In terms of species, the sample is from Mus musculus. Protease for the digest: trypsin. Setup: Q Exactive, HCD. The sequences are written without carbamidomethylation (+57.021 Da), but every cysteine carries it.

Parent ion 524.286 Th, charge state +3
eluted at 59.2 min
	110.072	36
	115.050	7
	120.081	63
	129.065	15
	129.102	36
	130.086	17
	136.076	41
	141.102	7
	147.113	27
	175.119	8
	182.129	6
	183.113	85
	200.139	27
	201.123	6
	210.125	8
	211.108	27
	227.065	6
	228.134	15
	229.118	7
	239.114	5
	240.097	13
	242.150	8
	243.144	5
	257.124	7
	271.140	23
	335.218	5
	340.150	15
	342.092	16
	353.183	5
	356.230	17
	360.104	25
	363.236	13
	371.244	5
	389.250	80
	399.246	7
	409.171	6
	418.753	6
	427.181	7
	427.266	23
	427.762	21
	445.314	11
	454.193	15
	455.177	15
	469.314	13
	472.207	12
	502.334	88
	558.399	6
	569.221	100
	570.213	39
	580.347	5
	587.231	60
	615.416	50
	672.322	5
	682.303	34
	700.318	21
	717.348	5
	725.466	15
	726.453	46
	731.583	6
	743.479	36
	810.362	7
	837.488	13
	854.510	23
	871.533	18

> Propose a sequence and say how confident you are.
QVEDDIQQLLK[GG]K
Est. probability: 99%
Lower-ranked matches: n/a

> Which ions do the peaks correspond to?
129.102 y1-18 | 130.086 y1-17 | 147.113 y1 | 200.139 a2 | 201.123 internal VE-28 | 210.125 b2-18 | 211.108 b2-17 | 228.134 b2 | 229.118 internal VE | 242.150 internal IQ | 257.124 internal QQ | 340.150 b3-17 | 342.092 internal EDD-18 | 356.230 internal LK[GG] | 360.104 internal EDD | 389.250 y2 | 427.762 y6-17(2+) | 454.193 b4-18 | 455.177 b4-17 | 469.314 internal LLK[GG] | 472.207 b4 | 502.334 y3 | 569.221 b5-18 | 570.213 b5-17 | 587.231 b5 | 615.416 y4 | 672.322 a6 | 682.303 b6-18 | 700.318 b6 | 726.453 y5-17 | 743.479 y5 | 810.362 b7-18 | 854.510 y6-17 | 871.533 y6

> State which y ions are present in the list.
y1, y2, y3, y4, y5 and y6.

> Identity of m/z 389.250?
The peak at m/z 389.250 comes from y2, that is, the last 2 residues (KK), charge 1+.

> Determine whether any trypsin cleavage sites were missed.
Missed sites: 0.

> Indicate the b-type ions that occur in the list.
b2, b4, b5 and b6.